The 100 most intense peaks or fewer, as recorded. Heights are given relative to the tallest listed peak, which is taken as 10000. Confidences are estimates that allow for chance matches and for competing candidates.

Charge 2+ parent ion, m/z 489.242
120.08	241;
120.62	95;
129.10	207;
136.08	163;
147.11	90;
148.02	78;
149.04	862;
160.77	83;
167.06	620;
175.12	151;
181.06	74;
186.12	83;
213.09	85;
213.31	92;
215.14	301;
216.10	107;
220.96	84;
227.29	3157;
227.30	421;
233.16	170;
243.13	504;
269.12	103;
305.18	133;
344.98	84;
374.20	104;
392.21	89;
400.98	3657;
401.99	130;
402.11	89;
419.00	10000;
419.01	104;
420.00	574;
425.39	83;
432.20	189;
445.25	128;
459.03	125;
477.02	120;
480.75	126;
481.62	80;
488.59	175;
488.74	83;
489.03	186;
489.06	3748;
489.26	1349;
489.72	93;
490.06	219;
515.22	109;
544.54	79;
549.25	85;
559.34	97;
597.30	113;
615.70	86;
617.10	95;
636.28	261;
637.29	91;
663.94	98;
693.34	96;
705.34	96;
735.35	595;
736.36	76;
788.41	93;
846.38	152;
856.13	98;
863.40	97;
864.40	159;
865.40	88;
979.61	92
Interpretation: IEVSEDGTK
Certainty: probable, 90%
Next best: none
Modified residues: none | Calculated monoisotopic mass: 976.4713 Da | Share of listed intensity explained: 9% | Bonds covered: 6 of 8 | Protein: Glia-derived nexin (SERPINE2, P07093) | Protein positions: 345-353
Peak annotations: y1 147.11, y3 305.18, y5 549.25, y6 636.28, y7 735.35, y8 864.40, b2 243.13, y1-H2O 129.10, y8-H2O 846.38, a2 215.14, y6 M+1 637.29, y7 M+1 736.36, y8 M+1 865.40

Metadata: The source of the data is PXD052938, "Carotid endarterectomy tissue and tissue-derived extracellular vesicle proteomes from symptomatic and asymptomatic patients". Organism: Homo sapiens. Digestion was done with trypsin. Recorded with HCD fragmentation (instrument: Orbitrap Exploris 480).